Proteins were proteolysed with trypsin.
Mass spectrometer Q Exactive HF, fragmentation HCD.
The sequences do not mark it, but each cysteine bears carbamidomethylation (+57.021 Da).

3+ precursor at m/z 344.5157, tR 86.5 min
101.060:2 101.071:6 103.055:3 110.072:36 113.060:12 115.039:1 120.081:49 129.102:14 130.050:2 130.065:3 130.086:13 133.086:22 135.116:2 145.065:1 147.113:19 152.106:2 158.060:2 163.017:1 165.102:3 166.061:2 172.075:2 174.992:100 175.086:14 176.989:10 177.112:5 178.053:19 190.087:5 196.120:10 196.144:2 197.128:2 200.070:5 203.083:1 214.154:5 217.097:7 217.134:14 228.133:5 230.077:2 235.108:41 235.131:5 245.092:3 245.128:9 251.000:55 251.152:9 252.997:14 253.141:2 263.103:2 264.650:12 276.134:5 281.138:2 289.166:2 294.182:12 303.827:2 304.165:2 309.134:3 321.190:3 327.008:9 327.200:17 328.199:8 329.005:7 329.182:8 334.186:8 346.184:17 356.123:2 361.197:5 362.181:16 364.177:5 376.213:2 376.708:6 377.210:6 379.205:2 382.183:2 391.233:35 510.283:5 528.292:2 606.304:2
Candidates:
* DFQLHPFK | 99%
PTMs: none; Elemental formula: C50H70N12O12; Theoretical neutral mass: 1030.5236 Da; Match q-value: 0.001; Measured neutral mass: 1030.525 Da; Residues the ladder does not order: D1-F2
Identified fragments: y1 +K 147.113, y2 +F 294.182, y3 +P 391.233, y3^2+ 196.120, y4 +H 528.292, y4^2+ 264.650, y5^2+ +L 321.190, b2 +DF 263.103, y1-H2O 129.102, y1-NH3 130.086, y4-H2O 510.283, y6-NH3^2+ 376.708, b2-H2O 245.092, a2 235.108, QLH internal 379.205, imm. Q 101.071, imm. H 110.072, imm. F 120.081